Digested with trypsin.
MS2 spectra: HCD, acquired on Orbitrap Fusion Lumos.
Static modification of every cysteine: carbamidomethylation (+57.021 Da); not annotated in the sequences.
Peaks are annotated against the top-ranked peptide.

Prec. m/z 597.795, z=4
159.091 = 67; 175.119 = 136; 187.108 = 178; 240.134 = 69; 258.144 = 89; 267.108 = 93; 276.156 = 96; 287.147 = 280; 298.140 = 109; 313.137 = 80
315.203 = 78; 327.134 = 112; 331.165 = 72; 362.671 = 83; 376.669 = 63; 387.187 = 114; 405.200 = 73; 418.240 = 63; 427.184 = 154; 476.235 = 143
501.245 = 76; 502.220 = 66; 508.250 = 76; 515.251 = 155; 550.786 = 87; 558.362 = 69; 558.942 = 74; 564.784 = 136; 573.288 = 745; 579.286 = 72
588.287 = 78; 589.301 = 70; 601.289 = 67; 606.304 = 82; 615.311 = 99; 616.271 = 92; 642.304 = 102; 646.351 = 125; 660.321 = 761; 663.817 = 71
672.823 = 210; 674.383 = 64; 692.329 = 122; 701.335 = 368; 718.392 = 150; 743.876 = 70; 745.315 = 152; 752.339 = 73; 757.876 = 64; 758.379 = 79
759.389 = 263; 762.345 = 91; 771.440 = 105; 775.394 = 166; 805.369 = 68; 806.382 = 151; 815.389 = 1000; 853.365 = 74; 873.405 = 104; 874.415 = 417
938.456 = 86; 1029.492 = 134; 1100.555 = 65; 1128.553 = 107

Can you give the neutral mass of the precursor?
The neutral mass is 2387.151 Da, from (m/z − 1.00728) × 4.

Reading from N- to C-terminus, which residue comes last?
The residue is lysine (K).

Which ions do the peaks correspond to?
b16²⁺	815.39
y6	660.32
y5	573.29
y8	874.42
b14²⁺	701.34
y5²⁺	287.15
y7	759.39
b13²⁺	672.82
internal-VS	187.11
b10²⁺	515.25
internal-PAEE	427.18
b7	745.32
b16-H2O²⁺	806.38
y4	476.24
b11²⁺	564.78
b10	1029.49
b14-H2O²⁺	692.33
y3-H2O	387.19
internal-PAE	298.14
b8	873.41
y6-H2O	642.30
b12²⁺	615.31
y2	276.16
b6	616.27
y2-H2O	258.14
b12-H2O²⁺	606.30
y15²⁺	758.38
y3	405.20
b13-H2O²⁺	663.82
b15²⁺	757.88

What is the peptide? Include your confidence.
GSGREEEKGVVTN[+0.9840]GLDVSPAEEK
Match confidence: 0.98

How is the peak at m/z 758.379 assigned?
The signal at m/z 758.379 is annotated y15²⁺: the last 15 residues (GVVTNGLDVSPAEEK), charge 2+.